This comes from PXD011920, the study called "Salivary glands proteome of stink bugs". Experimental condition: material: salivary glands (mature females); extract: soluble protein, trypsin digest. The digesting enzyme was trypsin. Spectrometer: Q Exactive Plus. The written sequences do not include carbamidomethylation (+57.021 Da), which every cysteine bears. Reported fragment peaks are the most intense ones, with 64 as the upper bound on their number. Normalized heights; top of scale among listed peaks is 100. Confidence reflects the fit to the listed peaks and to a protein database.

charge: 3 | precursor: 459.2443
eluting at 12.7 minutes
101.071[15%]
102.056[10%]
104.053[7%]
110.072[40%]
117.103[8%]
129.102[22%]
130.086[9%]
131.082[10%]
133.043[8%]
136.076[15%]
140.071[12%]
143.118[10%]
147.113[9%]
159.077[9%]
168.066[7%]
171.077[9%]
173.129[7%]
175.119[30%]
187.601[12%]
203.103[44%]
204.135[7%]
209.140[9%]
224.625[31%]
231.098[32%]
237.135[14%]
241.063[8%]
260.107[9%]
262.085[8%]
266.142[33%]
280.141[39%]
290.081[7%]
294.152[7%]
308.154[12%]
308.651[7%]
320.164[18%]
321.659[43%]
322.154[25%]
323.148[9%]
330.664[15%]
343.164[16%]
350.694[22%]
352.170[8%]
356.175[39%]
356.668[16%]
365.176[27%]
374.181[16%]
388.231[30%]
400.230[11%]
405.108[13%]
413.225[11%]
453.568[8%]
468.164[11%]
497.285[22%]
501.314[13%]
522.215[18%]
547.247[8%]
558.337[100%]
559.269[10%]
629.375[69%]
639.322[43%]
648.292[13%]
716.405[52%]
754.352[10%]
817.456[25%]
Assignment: HVHGQTSAGINVR
Confidence: very high, 99%
Not ruled out: none found
Modifications: none | Chemical formula: C57H94N22O18 | Calculated mass: 1374.7116 Da | Backbone bonds with an ion: 9 of 12 | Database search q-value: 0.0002
Fragment matches: y1 = 175.119 | y3 = 388.231 | y4 = 501.314 | y5 = 558.337 | y6 = 629.375 | y7 = 716.405 | y8 = 817.456 | b2 = 237.135 | b3^2 = 187.601 | b5 = 559.269 | b5^2 = 280.141 | b6^2 = 330.664 | b7^2 = 374.181 | y8-18^2 = 400.230 | b6-18^2 = 321.659 | b6-17^2 = 322.154 | b7-18^2 = 365.176 | a2 = 209.140 | prec-17^3 = 453.568 | internal SA-28 = 131.082 | internal SA = 159.077 | internal HGQ = 323.148 | imm. Q = 101.071 | imm. H = 110.072